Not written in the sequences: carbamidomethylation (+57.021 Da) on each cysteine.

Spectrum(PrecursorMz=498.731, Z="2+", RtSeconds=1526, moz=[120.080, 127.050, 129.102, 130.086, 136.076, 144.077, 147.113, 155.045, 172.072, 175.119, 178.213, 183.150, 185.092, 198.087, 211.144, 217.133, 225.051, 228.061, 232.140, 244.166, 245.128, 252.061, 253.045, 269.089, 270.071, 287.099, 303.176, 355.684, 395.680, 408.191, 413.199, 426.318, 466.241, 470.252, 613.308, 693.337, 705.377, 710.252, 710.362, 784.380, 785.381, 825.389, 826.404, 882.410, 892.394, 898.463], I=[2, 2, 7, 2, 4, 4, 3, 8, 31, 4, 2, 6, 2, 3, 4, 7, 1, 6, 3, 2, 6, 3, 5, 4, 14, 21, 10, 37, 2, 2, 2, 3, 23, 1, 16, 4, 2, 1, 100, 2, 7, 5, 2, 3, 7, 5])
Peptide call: NGDPFYAGR
Posterior probability: 0.99
Mods: none; Monoisotopic mass: 995.4461 Da; Intensity explained: 80%; Bond coverage: 8 of 8; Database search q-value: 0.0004; Neutral mass: 995.447 Da; Order not shown by the fragments: none
Fragment ions:
- immonium F, 120.080
- immonium Y, 136.076
- a2, 144.077
- b2-17, 155.045
- b2, 172.072
- y1, 175.119
- int. PF-28, 217.133
- y2, 232.140
- int. PF, 245.128
- b3-18, 269.089
- b3-17, 270.071
- b3, 287.099
- y3, 303.176
- y6^2, 355.684
- int. PFY, 408.191
- y7^2, 413.199
- y4, 466.241
- y5, 613.308
- y6-17, 693.337
- y6, 710.362
- y7, 825.389
- y7+i, 826.404
- y8, 882.410

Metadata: The sample: run type: standard; material: synthetic tryptic peptide pool. Acquired on Orbitrap Fusion ETD with HCD. These are synthetic peptides, not a digest.